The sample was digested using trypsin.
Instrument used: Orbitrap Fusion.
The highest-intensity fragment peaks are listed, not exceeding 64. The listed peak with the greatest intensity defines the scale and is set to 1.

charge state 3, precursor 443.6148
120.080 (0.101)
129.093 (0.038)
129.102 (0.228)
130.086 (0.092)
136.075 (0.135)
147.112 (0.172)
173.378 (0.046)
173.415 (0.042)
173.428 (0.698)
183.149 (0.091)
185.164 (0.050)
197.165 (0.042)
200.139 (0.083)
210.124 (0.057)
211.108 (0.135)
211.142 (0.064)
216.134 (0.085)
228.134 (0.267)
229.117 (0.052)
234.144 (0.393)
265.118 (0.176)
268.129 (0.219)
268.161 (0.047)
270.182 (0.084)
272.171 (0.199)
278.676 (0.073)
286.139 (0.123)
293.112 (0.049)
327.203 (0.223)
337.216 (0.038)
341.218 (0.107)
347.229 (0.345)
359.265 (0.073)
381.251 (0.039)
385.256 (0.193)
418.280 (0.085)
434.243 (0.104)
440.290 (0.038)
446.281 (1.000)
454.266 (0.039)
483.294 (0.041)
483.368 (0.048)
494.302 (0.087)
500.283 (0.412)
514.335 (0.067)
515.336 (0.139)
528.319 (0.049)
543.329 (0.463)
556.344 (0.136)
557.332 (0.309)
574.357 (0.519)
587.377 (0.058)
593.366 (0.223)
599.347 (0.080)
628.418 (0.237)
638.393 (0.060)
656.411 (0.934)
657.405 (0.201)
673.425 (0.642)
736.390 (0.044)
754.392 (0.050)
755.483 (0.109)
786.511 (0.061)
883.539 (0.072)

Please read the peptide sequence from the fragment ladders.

Converting the precursor at m/z 443.6148 (3+) to neutral mass gives 1327.823 Da.

y series, read from the C-terminus, starting from water plus a proton (19.018):
y1 147.112: +128.094 = K
y2 234.144: +87.032 = S
y3 347.229: +113.085 = L/I
y5 574.357: +227.128 = tentatively A + R, or L/I + N, or Q + V, order unknown
y6 673.425: +99.068 = V
y7 786.511: +113.086 = L/I
Last y -> MH+ (whole peptide): 542.32 = a stretch of undetermined residues

b ions: N-terminus first, starting mass one proton (1.007):
b ion 446.281: +445.274 = a stretch of undetermined residues
b ion 543.329: +97.048 = P
b ion 656.411: +113.082 = L/I
b ion 755.483: +99.072 = V
b ion 883.539: +128.056 = Q

Joining the ladders at b 883.539 and y 347.229: 99.07 = V

That gives (445.274 Da)PLVQVLSK; these steps do not settle the rest. Any L could be I.

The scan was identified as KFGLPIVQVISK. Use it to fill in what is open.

KFGL accounts for the 445.274 gap (calc. 445.269).
The peptide's calculated mass is 1327.823 Da.

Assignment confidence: 99%
Ion assignments: 147.112 is y1 | 234.144 is y2 | 347.229 is y3 | 574.357 is y5 | 673.425 is y6 | 337.216 is y6(2+) | 786.511 is y7 | 446.281 is b4 | 543.329 is b5 | 272.171 is b5(2+) | 656.411 is b6 | 755.483 is b7 | 883.539 is b8 | 129.102 is y1-H2O | 130.086 is y1-NH3 | 216.134 is y2-H2O | 556.344 is y5-H2O | 557.332 is y5-NH3 | 278.676 is y5-H2O(2+) | 483.294 is b9-NH3(2+) | 418.280 is a4 | 515.336 is a5 | 628.418 is a6 | 183.149 is internal LP-CO | 200.139 is internal VQ-CO | 211.142 is internal LP | 228.134 is internal VQ | 327.203 is internal VQV | 341.218 is internal IVQ | 381.251 is internal GLPI | 440.290 is internal IVQV | 120.080 is imm. F